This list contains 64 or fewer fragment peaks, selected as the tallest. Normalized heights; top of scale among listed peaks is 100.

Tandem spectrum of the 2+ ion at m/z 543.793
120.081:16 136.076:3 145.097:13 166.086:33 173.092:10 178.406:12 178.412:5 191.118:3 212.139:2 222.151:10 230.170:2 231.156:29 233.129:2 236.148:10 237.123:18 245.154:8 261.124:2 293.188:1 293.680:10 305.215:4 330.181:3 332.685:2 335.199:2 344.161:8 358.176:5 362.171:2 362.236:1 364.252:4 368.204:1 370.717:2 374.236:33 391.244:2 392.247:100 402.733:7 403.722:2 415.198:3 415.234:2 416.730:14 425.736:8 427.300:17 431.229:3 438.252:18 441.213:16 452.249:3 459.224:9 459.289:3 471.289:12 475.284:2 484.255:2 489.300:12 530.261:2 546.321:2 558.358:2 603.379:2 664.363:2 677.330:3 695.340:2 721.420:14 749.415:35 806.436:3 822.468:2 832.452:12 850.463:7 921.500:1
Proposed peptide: (tmtpro)-SPPYTAF (0.95)
Modifications: a TMTpro tag on the N-terminus
Elemental formula: C46[13C]7H76N8[15N]2O14
Calculated monoisotopic mass: 1085.5718 Da
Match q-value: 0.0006
Protein match: Eukaryotic translation initiation factor 4B (EIF4B, P23588)
Residues: 93-99
Taxon: Homo sapiens
Measured neutral mass: 1085.571 Da
Specificity: one end was not made by the enzyme
Stretches of unproven order: P3-Y4
Ions assigned: 120.081 = imm(F), 136.076 = imm(Y), 145.097 = int TA-28, 166.086 = y(1), 173.092 = int TA, 233.129 = int PY-28, 237.123 = y(2), 261.124 = int PY, 305.215 = tag ion, 344.161 = int PYT-18, 358.176 = int PPY, 362.171 = int PYT, 364.252 = a(1), 392.247 = b(1), 459.224 = int PPYT, 471.289 = b(2)-18, 489.300 = b(2), 530.261 = int PPYTA, 558.358 = a(3), 677.330 = y(6)-18, 695.340 = y(6), 721.420 = a(4), 749.415 = b(4), 822.468 = a(5), 832.452 = b(5)-18, 850.463 = b(5), 921.500 = b(6)

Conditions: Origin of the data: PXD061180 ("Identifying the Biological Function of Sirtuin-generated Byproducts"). Material from Homo sapiens was analysed. Experimental condition: strain: HCT116; material: cell lysate; extract: soluble fraction after 48-58 °C heat gradient; multiplexed treatments: water control, O-acetyl-ADP-ribose, ADP-ribose, nicotinamide, NAD, AMP (1 mM each). The digest was prepared with trypsin. Mass spectrometer Orbitrap Fusion Lumos, fragmentation HCD.